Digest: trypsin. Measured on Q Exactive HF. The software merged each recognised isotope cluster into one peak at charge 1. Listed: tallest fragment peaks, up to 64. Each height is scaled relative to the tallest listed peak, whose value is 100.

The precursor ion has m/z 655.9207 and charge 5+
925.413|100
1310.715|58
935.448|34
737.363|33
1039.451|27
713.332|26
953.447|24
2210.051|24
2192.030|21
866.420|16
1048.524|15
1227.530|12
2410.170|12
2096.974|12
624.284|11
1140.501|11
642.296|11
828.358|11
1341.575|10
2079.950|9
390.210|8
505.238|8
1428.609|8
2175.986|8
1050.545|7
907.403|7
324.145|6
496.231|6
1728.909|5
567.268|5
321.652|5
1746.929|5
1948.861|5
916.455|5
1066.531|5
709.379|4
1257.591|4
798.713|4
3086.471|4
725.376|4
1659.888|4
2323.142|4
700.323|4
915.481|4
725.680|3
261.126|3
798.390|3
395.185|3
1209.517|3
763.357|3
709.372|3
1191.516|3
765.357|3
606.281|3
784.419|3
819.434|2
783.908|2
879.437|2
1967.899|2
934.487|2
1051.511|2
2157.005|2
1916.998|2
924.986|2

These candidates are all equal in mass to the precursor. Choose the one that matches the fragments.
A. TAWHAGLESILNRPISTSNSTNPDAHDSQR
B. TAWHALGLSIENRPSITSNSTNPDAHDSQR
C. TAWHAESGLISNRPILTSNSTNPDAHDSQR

A, peptide TAWHAGLESILNRPISTSNSTNPDAHDSQR. The counts of b and y ions that match are 25 for A, 18 for B and 20 for C.

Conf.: 99%
Matched peaks:
ion	m/z
y3	390.210
y4	505.238
y5	642.296
y5(2+)	321.652
y6	713.332
y7	828.358
y8	925.413
y9	1039.451
y10	1140.501
y11	1227.530
y12	1341.575
y13	1428.609
y19	2096.974
y20	2210.051
y21	2323.142
y22	2410.170
b4	496.231
b5	567.268
b6	624.284
b8	866.420
b9	953.447
b10	1066.531
b13(2+)	725.376
b15	1659.888
b16	1746.929
y8-H2O	907.403
y11-H2O	1209.517
y19-NH3	2079.950
y20-H2O	2192.030
y28-NH3	3086.471
b6-H2O	606.281
b10-H2O	1048.524
b16-H2O	1728.909
b17-H2O(2+)	915.481
b18-H2O	1916.998
int WH	324.145
int AWH	395.185